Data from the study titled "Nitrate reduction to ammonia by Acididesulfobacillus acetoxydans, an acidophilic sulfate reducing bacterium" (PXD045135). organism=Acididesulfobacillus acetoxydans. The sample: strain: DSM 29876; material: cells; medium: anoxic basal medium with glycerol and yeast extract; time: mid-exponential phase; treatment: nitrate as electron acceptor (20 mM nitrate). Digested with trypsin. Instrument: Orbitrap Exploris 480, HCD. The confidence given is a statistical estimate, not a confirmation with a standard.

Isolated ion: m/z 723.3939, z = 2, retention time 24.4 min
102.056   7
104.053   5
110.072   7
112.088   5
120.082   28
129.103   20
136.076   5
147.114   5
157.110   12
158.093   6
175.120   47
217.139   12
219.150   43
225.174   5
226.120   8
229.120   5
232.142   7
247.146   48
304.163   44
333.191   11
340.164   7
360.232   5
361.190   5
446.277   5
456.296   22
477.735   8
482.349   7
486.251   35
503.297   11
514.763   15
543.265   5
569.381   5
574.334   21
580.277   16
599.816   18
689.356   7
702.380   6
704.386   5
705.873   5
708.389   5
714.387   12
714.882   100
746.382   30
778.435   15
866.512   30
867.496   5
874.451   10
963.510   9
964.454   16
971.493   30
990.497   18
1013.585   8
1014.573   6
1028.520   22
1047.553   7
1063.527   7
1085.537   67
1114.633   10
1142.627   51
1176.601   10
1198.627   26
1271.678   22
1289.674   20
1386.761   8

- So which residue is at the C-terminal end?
  R, that is, arginine.

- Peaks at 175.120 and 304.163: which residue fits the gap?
  The distance between the peaks is 129.043, which fits the residue mass of glutamate (E), 129.043.

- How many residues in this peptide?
  A total of 12 residues.

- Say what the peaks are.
  175.120: y1
304.163: y2
580.277: y4
964.454: y8
1063.527: y9
1176.601: y10
1289.674: y11
482.349: b4
569.381: b5
866.512: b8
1013.585: b9
1142.627: b10
1271.678: b11
157.110: y1-18
158.093: y1-17
360.232: b7-18^2+
1114.633: a10
714.387: precursor-18^2+
714.882: precursor-17^2+
102.056: imm. E
112.088: imm. R-17
120.082: imm. F

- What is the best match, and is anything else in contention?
  RLLVSPAEFEER
Certainty: 98%
Other contenders: n/a